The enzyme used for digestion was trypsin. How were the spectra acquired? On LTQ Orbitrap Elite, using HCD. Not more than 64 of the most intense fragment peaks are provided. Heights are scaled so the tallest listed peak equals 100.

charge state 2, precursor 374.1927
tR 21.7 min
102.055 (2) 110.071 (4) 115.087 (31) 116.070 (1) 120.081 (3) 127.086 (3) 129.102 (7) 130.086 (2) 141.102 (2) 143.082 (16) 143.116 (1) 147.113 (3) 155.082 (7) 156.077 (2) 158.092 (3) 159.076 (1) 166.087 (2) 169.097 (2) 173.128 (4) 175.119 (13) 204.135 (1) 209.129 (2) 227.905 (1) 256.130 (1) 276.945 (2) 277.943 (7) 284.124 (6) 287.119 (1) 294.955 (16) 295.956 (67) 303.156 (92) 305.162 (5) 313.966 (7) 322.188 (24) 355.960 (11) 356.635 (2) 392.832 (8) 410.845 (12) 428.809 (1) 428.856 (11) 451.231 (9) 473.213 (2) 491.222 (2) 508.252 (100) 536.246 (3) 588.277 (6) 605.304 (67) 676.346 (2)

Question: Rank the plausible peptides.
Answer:
1. AAPGEFR, probability 99%

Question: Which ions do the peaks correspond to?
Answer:
mz,ion
102.055,E immonium
115.087,a_2
120.081,F immonium
127.086,int. PG-CO
141.102,int. AP-CO
143.082,b_2
155.082,int. PG
158.092,y_1-NH3
169.097,int. AP
175.119,y_1
284.124,int. PGE
303.156,y_5²⁺
305.162,y_2-NH3
322.188,y_2
451.231,y_3
491.222,y_4-NH3
508.252,y_4
588.277,y_5-NH3
605.304,y_5
676.346,y_6